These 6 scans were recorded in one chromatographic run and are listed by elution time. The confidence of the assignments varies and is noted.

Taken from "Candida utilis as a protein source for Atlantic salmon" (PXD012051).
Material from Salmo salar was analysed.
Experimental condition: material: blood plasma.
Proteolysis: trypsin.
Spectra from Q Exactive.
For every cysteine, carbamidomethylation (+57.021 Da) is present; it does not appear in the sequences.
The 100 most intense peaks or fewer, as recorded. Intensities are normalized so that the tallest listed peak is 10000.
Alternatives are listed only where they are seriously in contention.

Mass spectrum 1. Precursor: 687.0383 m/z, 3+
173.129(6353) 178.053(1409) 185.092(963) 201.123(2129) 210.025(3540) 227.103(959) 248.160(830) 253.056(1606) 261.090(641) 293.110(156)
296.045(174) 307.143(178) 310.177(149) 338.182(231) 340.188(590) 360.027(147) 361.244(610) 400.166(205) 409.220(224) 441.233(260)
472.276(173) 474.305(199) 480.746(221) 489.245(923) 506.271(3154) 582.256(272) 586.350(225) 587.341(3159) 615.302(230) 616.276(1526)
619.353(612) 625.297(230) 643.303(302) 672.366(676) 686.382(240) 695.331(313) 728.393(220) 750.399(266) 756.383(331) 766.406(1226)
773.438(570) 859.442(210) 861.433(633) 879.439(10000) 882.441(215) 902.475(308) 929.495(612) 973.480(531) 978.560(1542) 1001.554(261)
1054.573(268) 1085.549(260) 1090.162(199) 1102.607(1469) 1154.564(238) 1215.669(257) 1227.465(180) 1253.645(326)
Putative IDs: {"TVTTTTTHITVESVPEITK isolated at M+1": 0.99}
Chemical formula: C89H152N22O33
Share of listed intensity explained: 33%
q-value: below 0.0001
Fragment assignments:
m/z 173.129: a2
m/z 587.341: y5
m/z 201.123: b2
m/z 1102.607: y10
m/z 248.160: y2
m/z 929.495: y17++
m/z 361.244: y3
m/z 340.188: PEI internal
m/z 773.438: y7
m/z 902.475: y8
m/z 1001.554: y9
m/z 441.233: PEIT internal
m/z 1215.669: y11
m/z 472.276: y4-H2O

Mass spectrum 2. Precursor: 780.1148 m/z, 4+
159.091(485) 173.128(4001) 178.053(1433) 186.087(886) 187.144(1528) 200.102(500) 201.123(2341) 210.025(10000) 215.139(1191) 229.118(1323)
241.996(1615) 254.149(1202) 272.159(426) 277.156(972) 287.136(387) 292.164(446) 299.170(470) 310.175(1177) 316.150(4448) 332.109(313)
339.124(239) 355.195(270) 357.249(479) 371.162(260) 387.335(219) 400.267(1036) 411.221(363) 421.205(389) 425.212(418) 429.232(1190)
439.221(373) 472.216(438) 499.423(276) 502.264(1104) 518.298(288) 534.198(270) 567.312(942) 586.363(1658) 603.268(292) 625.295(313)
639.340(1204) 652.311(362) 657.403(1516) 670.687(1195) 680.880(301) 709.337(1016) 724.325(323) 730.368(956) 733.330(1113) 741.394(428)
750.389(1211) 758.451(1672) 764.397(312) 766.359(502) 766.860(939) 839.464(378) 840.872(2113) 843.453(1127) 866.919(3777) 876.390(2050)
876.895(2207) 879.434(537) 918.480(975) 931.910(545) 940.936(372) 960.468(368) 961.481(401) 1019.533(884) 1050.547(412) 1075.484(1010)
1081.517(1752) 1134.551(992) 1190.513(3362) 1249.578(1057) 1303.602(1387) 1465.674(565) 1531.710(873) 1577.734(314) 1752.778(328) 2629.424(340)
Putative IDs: {"LTGLTFMTNAN(+0.98)AQASQSEDDTCTASVRPK isolated at M+2": 0.50, "LTGLTFMTN(+0.98)ANAQASQSEDDTCTASVRPK isolated at M+2": 0.15, "LTGLTFMTNANAQ(+0.98)ASQSEDDTCTASVRPK isolated at M+2": 0.15, "LTGLTFMTNANAQASQSEDDTCTASVRPK isolated at M+3": 0.10}
The 1 Da shift has two readings: isotope or deamidation.
Fragment assignments under the best match:
m/z 876.895: y16++ 13C
m/z 840.872: y15++
m/z 876.390: y16++
m/z 758.451: y7
m/z 586.363: y5
m/z 187.144: a2
m/z 657.403: y6
m/z 254.149: b3-H2O
m/z 215.139: b2
m/z 733.330: y13++
m/z 1249.578: y11
m/z 400.267: y3
m/z 1134.551: y10
m/z 918.480: y8
m/z 1019.533: y9
m/z 1465.674: y13
m/z 931.910: y17-NH3++
m/z 272.159: b3
m/z 961.481: b9-H2O
m/z 287.136: TNA internal
m/z 724.325: y13-H2O++
m/z 332.109: SED internal
m/z 625.295: y11++
m/z 764.397: b7

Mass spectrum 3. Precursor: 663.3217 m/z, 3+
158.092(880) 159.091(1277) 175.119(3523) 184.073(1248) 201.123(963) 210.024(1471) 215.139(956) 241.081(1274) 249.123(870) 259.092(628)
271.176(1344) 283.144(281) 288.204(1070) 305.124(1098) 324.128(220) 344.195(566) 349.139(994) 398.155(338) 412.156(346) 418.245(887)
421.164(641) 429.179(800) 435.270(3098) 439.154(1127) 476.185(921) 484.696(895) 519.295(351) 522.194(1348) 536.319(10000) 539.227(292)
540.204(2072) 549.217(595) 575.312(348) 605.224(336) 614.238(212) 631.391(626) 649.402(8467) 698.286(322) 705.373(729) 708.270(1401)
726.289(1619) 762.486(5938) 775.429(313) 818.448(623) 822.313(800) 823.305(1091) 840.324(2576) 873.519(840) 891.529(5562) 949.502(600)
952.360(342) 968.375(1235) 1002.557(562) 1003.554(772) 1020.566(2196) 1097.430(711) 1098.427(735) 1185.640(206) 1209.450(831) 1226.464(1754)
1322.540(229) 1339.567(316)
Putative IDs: {"N(+0.98)GEHTWNQEELLTFLR": 0.98}
Chemical formula: C88H130N24O29
Share of listed intensity explained: 86%
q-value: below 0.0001
Fragment assignments:
m/z 536.319: y4
m/z 649.402: y5
m/z 762.486: y6
m/z 891.529: y7
m/z 175.119: y1
m/z 435.270: y3
m/z 840.324: b7
m/z 1020.566: y8
m/z 540.204: b5
m/z 1226.464: b10
m/z 726.289: b6
m/z 708.270: b6-H2O
m/z 522.194: b5-H2O
m/z 271.176: y2-NH3
m/z 159.091: immonium W
m/z 241.081: EE-H2O internal
m/z 968.375: b8
m/z 439.154: b4
m/z 823.305: b7-NH3
m/z 288.204: y2
m/z 215.139: LT internal
m/z 476.185: b8-NH3++
m/z 484.696: b8++
m/z 418.245: y3-NH3
m/z 158.092: y1-NH3
m/z 249.123: TF internal
m/z 873.519: y7-H2O
m/z 1209.450: b10-NH3
m/z 822.313: b7-H2O
m/z 1003.554: y8-NH3
m/z 1098.427: b9 13C
m/z 1097.430: b9
m/z 259.092: EE internal
m/z 631.391: y5-H2O
m/z 549.217: b9++
m/z 1002.557: y8-H2O
m/z 519.295: y4-NH3
m/z 412.156: b7-NH3++
m/z 605.224: b10-NH3++
m/z 698.286: a6
m/z 1339.567: b11
m/z 1322.540: b11-NH3
m/z 324.128: GEH internal

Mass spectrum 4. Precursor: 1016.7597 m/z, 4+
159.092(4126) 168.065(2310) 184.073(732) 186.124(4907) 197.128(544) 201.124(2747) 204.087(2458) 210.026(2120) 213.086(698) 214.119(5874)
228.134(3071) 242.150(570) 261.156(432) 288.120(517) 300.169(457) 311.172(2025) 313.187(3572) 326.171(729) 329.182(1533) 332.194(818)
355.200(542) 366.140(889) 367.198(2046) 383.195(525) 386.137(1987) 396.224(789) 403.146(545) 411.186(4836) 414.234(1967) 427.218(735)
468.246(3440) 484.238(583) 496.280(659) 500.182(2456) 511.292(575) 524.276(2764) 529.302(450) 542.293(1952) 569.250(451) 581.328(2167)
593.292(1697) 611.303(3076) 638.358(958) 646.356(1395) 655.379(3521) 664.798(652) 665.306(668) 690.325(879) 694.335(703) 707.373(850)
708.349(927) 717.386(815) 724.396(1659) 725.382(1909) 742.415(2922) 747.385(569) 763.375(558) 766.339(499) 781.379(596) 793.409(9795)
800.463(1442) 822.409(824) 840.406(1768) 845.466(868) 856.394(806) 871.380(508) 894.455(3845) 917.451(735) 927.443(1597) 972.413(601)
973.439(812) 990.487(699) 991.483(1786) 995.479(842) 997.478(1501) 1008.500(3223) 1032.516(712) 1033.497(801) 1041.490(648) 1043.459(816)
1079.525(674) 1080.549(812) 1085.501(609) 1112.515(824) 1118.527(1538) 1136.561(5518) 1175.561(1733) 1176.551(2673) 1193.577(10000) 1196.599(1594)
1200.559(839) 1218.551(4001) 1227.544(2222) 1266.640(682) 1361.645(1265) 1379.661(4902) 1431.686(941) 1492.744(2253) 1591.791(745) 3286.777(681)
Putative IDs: {"NVVTQLSPPTDLSTQSNADTGELTVLWGGANTPDITGYK isolated at M+3": 0.85, "none of these": 0.15}
Chemical formula: C176H278N46O64
Share of listed intensity explained: 65%
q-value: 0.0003
Fragment assignments:
m/z 1193.577: y12
m/z 793.409: y7
m/z 214.119: b2
m/z 1136.561: y11
m/z 186.124: a2
m/z 1379.661: y13
m/z 411.186: PPTD internal
m/z 159.092: immonium W
m/z 894.455: y8
m/z 313.187: b3
m/z 655.379: b6
m/z 468.246: y4
m/z 1008.500: y9
m/z 611.303: PPTDLS internal
m/z 742.415: b7
m/z 524.276: b5-H2O
m/z 201.124: VT internal
m/z 1176.551: y12-NH3
m/z 1492.744: y14
m/z 581.328: y5
m/z 367.198: y3
m/z 311.172: VTQ-H2O internal
m/z 414.234: b4
m/z 542.293: b5
m/z 725.382: b7-NH3
m/z 991.483: y9-NH3
m/z 1175.561: y12-H2O
m/z 724.396: b7-H2O
m/z 329.182: VTQ internal
m/z 1361.645: y13-H2O
m/z 638.358: b6-NH3
m/z 690.325: y13++
m/z 396.224: b4-H2O
m/z 1591.791: y15
m/z 427.218: PTDL internal
m/z 326.171: PDI internal
m/z 990.487: y9-H2O
m/z 213.086: PD internal
m/z 1079.525: y10
m/z 484.238: PDITG internal
m/z 242.150: QL internal
m/z 403.146: DTGE internal
m/z 383.195: SPPT internal
m/z 288.120: ADT internal
m/z 300.169: LW internal

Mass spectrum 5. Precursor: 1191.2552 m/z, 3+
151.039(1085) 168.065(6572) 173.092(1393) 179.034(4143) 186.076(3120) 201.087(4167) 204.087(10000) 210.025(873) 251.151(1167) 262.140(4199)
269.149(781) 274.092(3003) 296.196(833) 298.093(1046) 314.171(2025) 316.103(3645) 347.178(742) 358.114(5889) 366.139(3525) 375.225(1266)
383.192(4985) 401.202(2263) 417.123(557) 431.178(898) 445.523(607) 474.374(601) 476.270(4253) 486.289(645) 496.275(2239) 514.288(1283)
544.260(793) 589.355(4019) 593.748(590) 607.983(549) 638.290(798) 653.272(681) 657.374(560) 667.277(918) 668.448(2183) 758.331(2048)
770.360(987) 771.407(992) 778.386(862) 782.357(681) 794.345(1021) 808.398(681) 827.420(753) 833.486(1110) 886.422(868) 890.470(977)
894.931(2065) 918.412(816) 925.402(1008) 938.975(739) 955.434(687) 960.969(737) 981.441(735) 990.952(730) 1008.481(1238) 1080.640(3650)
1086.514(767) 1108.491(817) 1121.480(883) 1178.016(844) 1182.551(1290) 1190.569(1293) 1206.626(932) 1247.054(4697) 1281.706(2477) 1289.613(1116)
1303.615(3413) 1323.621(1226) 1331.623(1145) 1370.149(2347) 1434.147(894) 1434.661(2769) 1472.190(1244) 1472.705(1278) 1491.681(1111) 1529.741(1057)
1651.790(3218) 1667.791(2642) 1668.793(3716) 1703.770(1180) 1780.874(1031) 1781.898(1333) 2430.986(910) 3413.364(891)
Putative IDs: {"AELSLLGSHGDQDNTLHLN(+0.98)SMEELMMLLTLDK isolated at M+2": 0.90}
Chemical formula: C151H249N39O54S3
Share of listed intensity explained: 42%
Fragment assignments:
m/z 383.192: b4-H2O
m/z 1247.054: b23++
m/z 476.270: y4
m/z 262.140: y2
m/z 201.087: b2
m/z 589.355: y5
m/z 1668.793: y14
m/z 1303.615: b24++
m/z 1651.790: b16
m/z 1434.661: b26++
m/z 401.202: b4
m/z 496.275: b5-H2O
m/z 894.931: b17++
m/z 314.171: b3
m/z 173.092: a2
m/z 1781.898: y15
m/z 1182.551: b22++
m/z 514.288: b5
m/z 1472.705: y26++ 13C
m/z 375.225: y3
m/z 1472.190: y26++
m/z 1323.621: b13
m/z 1703.770: b31-NH3++
m/z 251.151: LH internal
m/z 1331.623: y23++
m/z 833.486: y7
m/z 890.470: b9-H2O
m/z 1206.626: y10
m/z 886.422: b17-NH3++
m/z 486.289: a5

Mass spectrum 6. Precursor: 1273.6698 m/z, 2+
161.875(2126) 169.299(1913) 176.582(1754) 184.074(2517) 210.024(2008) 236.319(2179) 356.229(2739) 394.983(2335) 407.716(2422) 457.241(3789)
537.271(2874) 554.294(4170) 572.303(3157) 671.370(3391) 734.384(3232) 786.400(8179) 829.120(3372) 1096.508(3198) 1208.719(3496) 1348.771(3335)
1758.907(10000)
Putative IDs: {"ESLKNVDPNMVLMLLNYLYFK isolated at M+2": 0.60, "none of these": 0.40}
Fragment assignments:
m/z 1758.907: y14
m/z 786.400: b7
m/z 554.294: b5-H2O
m/z 457.241: y3
m/z 671.370: b6
m/z 572.303: b5
m/z 356.229: LKN internal